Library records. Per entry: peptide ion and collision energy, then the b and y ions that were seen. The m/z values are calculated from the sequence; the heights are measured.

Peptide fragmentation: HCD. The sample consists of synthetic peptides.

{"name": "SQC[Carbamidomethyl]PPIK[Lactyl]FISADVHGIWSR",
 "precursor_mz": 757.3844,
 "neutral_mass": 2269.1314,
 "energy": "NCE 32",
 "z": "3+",
 "peak_mz": [175.1190,216.0979,376.1285,378.2010,427.7352,448.2303,515.7549,564.2833,618.3358,620.8253,694.3595,755.3947,826.9087,854.4631,899.4860,911.9614,948.0123,969.4901,1028.0277,1092.0570,1127.5592,1230.6188,1387.7117,1587.8278,1700.9119],
 "RelativeIntensity": [72.5,100.0,4.0,39.2,40.4,35.6,5.4,10.9,20.6,8.6,5.1,47.2,2.8,19.6,32.9,8.8,89.6,13.0,5.5,4.5,28.1,3.7,18.1,5.1,3.9],
 "ann": ["y1","b2","b3","y6++","y7++","y3","b8++","y10++","y5","y11++","y12++","y6","b14++","y7","y15++","b16++","y16++","y8","y17++","y18++","y10","b10","y12","y13","y14"]}

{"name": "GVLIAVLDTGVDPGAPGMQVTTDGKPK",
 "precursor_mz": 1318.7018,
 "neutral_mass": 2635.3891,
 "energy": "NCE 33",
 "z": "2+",
 "peak_mz": [147.1128,157.0972,244.1656,270.1812,383.2653,429.2820,454.3024,553.3708,645.3566,666.4549,746.4043,973.5313,1104.5718,1258.6460,1483.7573,1598.7843,1855.9219],
 "RelativeIntensity": [4.4,13.5,14.4,53.3,21.8,16.4,56.4,42.8,8.5,8.2,21.5,5.2,5.6,58.3,100.0,8.3,6.7],
 "ann": ["y1","b2","y2","b3","b4","y4","b5","b6","y6","b7","y7","y9","y10","y12","y15","y16","y19"]}

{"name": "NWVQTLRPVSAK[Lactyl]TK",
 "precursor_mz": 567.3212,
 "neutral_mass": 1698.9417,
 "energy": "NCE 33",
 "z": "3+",
 "peak_mz": [147.1128,248.1605,301.1295,400.1979,401.7371,448.2766,449.7483,479.7876,519.3137,536.3297,586.8535,606.3457,650.8828,700.4170,705.4141,777.4254,793.4567,802.4669,958.5680,1071.6521,1172.6997,1300.7583,1399.8268],
 "RelativeIntensity": [14.4,14.8,20.0,9.1,0.8,4.9,0.4,4.2,2.2,5.9,21.5,6.5,61.1,100.0,4.0,0.4,5.3,12.5,1.2,1.5,4.9,1.6,0.4],
 "ann": ["y1","y2","b2","b3","y7++","y3","b7++","y8++","y4","y9++","y10++","y5","y11++","y12++","y6","b13++","y13++","y7","y8","y9","y10","y11","y12"]}

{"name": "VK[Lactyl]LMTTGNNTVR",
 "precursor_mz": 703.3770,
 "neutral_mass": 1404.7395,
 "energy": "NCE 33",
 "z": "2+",
 "peak_mz": [175.1190,300.1918,413.2758,653.8428,660.3423,761.3900,862.4377,993.4782,1106.5623],
 "RelativeIntensity": [16.7,49.9,19.8,4.5,9.0,20.5,33.9,62.6,100.0],
 "ann": ["y1","b2","b3","y11++","y6","y7","y8","y9","y10"]}